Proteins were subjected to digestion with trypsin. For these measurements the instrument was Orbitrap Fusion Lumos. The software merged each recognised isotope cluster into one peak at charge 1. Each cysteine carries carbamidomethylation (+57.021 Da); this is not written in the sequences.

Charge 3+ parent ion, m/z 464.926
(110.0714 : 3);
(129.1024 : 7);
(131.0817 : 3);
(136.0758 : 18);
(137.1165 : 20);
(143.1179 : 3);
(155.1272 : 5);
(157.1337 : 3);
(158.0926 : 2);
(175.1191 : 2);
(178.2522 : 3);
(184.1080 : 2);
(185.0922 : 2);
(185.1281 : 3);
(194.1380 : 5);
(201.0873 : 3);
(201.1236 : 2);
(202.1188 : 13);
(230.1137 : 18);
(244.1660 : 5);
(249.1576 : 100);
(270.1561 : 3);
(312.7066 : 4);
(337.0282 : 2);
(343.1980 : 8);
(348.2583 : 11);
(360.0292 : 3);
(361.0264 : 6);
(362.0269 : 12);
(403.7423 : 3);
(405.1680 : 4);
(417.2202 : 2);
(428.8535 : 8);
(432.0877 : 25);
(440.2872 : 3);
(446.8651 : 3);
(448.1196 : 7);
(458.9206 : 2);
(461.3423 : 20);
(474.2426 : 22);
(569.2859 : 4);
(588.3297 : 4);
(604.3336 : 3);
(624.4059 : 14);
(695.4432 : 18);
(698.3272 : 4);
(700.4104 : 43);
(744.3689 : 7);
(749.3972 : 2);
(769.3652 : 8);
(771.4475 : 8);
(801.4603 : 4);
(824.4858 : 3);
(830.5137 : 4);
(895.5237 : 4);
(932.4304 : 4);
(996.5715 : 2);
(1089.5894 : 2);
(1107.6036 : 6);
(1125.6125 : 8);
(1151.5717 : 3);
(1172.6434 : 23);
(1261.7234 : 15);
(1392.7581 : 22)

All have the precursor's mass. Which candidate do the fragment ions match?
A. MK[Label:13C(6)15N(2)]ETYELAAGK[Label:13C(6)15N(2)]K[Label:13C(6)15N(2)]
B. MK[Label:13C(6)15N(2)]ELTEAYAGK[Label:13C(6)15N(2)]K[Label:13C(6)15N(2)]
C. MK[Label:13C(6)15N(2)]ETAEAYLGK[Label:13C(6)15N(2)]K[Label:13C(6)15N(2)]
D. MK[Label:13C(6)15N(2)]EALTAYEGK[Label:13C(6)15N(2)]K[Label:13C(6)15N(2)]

Option C. A count of matched b and y ions gives 6 for A, 5 for B, 15 for C and 5 for D.

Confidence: 99%
Peak labels: 136.0758 is imm(Y) | 137.1165 is y1-H2O+ | 155.1272 is y1+ | 312.7066 is y5++ | 348.2583 is y3+ | 403.7423 is y7-H2O++ | 458.9206 is precursor-H2O+++ | 461.3423 is y4+ | 569.2859 is b5+ | 624.4059 is y5+ | 695.4432 is y6+ | 698.3272 is b6+ | 769.3652 is b7+ | 824.4858 is y7+ | 895.5237 is y8+ | 932.4304 is b8+ | 996.5715 is y9+ | 1107.6036 is y10-H2O+ | 1125.6125 is y10+ | 1261.7234 is y11+ | 1392.7581 is precursor+